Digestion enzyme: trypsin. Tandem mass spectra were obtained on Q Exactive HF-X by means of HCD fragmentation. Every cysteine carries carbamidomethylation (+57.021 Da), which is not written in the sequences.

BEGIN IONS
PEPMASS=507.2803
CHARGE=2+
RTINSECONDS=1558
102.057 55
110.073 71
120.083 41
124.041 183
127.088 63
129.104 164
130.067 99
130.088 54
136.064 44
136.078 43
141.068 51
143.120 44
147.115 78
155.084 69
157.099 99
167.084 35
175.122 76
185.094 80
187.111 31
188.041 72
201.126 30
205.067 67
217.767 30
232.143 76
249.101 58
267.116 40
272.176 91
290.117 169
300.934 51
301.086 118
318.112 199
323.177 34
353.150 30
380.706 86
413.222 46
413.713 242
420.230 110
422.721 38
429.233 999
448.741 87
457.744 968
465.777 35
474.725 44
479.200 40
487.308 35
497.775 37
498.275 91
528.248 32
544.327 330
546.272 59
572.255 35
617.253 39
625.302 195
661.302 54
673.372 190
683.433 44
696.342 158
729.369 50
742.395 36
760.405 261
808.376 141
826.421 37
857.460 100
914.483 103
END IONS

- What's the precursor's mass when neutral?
  1012.546 Da, from (m/z − 1.00728) × 2.

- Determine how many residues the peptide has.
  It has 10 residues.

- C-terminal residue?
  Arginine, R.

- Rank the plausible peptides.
  VGPSEGSKPR (confident)

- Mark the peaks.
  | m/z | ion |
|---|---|
| 429.23 | y8^2 |
| 457.74 | y9^2 |
| 544.33 | y5 |
| 760.41 | y7 |
| 673.37 | y6 |
| 129.10 | a2 |
| 420.23 | y8-H2O^2 |
| 914.48 | y9 |
| 857.46 | y8 |
| 157.10 | b2 |
| 272.18 | y2 |
| 498.28 | precursor-H2O^2 |
| 448.74 | y9-H2O^2 |
| 380.71 | y7^2 |
| 185.09 | int(PS) |
| 175.12 | y1 |
| 155.08 | int(GP) |
| 127.09 | int(GP-CO) |
| 102.06 | imm(E) |
| 742.40 | y7-H2O |
| 487.31 | y4 |
| 167.08 | int(PS-H2O) |
| 323.18 | b4-H2O |

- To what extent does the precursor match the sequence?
  +15.7 ppm, based on a calculated m/z of 507.2724.